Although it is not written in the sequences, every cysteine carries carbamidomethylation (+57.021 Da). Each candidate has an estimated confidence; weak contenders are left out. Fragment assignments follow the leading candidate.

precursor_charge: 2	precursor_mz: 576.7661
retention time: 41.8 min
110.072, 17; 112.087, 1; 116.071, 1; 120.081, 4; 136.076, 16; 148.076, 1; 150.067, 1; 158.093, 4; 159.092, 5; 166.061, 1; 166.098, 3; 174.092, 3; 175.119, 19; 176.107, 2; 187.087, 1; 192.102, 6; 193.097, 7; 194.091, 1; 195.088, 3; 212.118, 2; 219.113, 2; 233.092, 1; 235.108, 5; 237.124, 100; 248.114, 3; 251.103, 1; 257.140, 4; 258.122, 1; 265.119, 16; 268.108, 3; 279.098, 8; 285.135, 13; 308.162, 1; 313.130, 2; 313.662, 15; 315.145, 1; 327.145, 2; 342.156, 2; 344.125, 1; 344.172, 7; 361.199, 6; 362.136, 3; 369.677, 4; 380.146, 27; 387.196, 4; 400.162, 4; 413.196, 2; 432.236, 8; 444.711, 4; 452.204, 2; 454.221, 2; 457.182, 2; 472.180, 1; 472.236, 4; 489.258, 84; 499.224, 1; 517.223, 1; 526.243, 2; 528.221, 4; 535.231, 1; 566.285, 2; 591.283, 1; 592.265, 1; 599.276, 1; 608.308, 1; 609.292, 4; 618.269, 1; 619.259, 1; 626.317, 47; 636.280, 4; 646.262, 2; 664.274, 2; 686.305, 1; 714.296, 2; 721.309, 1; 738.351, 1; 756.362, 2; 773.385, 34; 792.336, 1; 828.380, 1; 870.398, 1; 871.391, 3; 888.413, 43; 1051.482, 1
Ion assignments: 175.12 y1 | 361.20 y2 | 432.24 y3 | 489.26 y4 | 626.32 y5 | 313.66 y5++ | 773.39 y6 | 387.20 y6++ | 888.41 y7 | 444.71 y7++ | 1051.48 y8 | 526.24 y8++ | 265.12 b2 | 380.15 b3 | 664.27 b5 | 792.34 b7 | 158.09 y1-NH3 | 344.17 y2-NH3 | 472.24 y4-NH3 | 609.29 y5-NH3 | 756.36 y6-NH3 | 870.40 y7-H2O | 871.39 y7-NH3 | 362.14 b3-H2O | 646.26 b5-H2O | 237.12 a2 | 636.28 a5 | 195.09 int HG | 251.10 int YD-CO | 257.14 int FH-CO | 258.12 int AW | 279.10 int YD | 285.14 int FH | 315.15 int GAW | 342.16 int FHG | 400.16 int DFH | 413.20 int FHGA | 452.20 int HGAW | 457.18 int DFHG | 110.07 imm. H | 112.09 imm. R-NH3 | 120.08 imm. F | 136.08 imm. Y | 159.09 imm. W
Putative IDs:
* TYDFHGAWR, very high
Modified residues: none | Molecular formula: C54H69N15O14 | Theoretical neutral mass: 1151.5148 Da | Precursor mass error: +2.4 ppm | Matched intensity: 87% | Source protein: Chitinase-3-like protein 1 (CHI3L1, P36222) | Protein's organism: Homo sapiens | Measured neutral mass: 1151.518 Da | Order not fixed by the main ion series: none

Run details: The sample was taken from Homo sapiens. The data were collected using HCD fragmentation.